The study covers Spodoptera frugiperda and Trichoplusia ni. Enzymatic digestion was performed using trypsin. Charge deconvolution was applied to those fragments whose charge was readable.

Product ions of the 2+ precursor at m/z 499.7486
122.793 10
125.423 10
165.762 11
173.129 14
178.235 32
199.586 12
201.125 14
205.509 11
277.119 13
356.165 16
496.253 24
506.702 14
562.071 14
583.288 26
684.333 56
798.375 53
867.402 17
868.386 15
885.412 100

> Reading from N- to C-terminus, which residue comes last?
Arginine, R.

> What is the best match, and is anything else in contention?
LSNTSYTGR [confident, 99%]

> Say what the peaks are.
- 496.253: y(4)
- 583.288: y(5)
- 684.333: y(6)
- 798.375: y(7)
- 885.412: y(8)
- 201.125: b(2)
- 867.402: y(8)-H2O
- 868.386: y(8)-NH3
- 173.129: a(2)

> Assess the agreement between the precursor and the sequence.
Against the calculated m/z of 499.7487, the error is -0.2 ppm.